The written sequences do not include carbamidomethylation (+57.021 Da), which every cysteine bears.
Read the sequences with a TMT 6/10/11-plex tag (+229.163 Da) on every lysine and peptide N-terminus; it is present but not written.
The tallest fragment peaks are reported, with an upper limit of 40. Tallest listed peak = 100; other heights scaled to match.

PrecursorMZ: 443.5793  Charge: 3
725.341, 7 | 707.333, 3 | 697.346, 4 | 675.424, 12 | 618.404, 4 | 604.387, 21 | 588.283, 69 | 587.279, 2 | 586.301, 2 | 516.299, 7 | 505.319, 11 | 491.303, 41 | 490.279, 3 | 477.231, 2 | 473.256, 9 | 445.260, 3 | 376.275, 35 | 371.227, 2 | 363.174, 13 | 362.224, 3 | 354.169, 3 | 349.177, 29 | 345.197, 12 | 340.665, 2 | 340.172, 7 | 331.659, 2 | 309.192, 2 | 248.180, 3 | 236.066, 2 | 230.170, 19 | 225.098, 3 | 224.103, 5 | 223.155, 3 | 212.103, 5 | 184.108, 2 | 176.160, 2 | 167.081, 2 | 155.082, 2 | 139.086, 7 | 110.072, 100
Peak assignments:
- y1 +K, 376.275
- y2 +D, 491.303
- y3 +L, 604.387
- y4^2+ +H, 371.227
- b1 +D, 345.197
- b2 +Q, 473.256
- b3 +D, 588.283
- b4 +H, 725.341
- b4^2+, 363.174
- b6^2+ +LD, 477.231
- y4-H2O^2+, 362.224
- b4-H2O, 707.333
- b4-H2O^2+, 354.169
- a2, 445.260
- a4, 697.346
- immonium H, 110.072
- cleaved tag, 230.170
Proposed sequence: DQDHLDK
Conf.: 0.99
Other candidates: nothing close
Modifications: only the fixed ones
Chemical formula: C51[13C]8H95N13[15N]2O19
Theoretical neutral mass: 1327.7138 Da
Error: +1.7 ppm
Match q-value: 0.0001
Taxon: Homo sapiens
Stretches of unproven order: none

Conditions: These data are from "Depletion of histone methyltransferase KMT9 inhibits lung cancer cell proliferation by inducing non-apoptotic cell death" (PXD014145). In terms of species, the sample is from Homo sapiens. The study asks what the histone methyltransferase KMT9 does in lung cancer cells. A549 lung adenocarcinoma cells were transfected with control siRNA or siRNA against KMT9alpha (4 replicates each), and proteomes were compared by TMT multiplexing alongside RNA-Seq and functional assays. Sample details: strain: A549; material: cells; time: 3 days after transfection; medium: DMEM with 10% fetal calf serum; mixed conditions: siControl and siKMT9alpha knock-down, 4 replicates each. The proteins were cleaved with trypsin. MS2 spectra: HCD, acquired on Q Exactive.